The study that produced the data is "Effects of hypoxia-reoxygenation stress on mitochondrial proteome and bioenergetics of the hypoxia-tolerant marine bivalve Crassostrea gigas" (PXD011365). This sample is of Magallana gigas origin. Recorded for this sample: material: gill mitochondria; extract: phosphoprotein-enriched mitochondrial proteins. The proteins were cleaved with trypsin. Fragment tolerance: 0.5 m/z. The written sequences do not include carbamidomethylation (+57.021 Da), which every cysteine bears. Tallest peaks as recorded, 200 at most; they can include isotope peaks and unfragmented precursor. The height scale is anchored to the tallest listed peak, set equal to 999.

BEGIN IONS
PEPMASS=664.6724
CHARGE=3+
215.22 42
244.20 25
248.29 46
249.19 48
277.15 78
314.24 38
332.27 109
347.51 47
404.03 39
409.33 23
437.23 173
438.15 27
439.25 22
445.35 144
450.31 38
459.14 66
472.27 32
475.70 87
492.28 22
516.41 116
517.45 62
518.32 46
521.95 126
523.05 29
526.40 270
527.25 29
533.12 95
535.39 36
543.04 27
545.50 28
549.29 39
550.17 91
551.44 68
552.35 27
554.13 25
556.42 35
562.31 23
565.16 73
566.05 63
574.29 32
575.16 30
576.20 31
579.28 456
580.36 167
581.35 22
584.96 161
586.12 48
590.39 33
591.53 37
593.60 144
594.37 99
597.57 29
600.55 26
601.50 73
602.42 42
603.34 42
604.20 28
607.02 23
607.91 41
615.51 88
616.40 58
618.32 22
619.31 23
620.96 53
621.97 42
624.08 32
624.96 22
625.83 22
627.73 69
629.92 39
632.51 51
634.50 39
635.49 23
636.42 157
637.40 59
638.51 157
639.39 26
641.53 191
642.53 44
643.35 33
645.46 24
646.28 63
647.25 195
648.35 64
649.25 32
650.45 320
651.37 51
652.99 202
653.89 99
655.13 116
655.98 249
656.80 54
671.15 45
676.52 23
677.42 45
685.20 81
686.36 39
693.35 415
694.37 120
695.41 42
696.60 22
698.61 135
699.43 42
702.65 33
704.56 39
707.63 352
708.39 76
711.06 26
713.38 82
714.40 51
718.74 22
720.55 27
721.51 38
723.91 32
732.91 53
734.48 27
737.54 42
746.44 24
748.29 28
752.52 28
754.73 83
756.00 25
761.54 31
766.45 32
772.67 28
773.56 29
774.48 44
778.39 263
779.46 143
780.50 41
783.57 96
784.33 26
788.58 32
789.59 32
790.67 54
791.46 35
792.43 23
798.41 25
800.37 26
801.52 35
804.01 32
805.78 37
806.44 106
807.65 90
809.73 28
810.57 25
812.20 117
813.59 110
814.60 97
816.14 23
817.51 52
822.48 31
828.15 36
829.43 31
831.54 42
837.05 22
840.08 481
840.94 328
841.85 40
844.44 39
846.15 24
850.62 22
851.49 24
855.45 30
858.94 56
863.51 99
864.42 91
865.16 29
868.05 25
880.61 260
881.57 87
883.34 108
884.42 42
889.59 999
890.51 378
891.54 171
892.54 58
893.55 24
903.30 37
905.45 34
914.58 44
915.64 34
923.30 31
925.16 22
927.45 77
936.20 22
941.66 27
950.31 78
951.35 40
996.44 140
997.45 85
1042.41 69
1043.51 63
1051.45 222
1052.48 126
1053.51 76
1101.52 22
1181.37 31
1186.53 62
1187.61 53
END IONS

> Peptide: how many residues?
18 amino acid residues.

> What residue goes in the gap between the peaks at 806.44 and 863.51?
Between the peaks lies a gap of 57.07, matching glycine (G), for which the residue mass is 57.02.

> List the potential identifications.
TLVLEHSFDSGLNPSFTK
Chance of being right: 0.99

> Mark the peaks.
579.28 -> y5+, 806.44 -> y7+, 863.51 -> y8+, 475.70 -> y9++, 533.12 -> y10++, 783.57 -> y14++, 840.08 -> y15++, 889.59 -> y16++, 314.24 -> b3+, 927.45 -> b8+, 521.95 -> b9++, 1186.53 -> b11+, 707.63 -> b13++, 584.96 -> b11-H2O++, 593.60 -> y16+++ or b11++, 641.53 -> b12-H2O++ or y12-H2O++, 650.45 -> y12++ or b12++, 693.35 -> y6+ or b6+, 580.36 -> y5+ M+1, 1187.61 -> b11+ M+1

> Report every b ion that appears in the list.
b3, b8, b9, b11 and b13.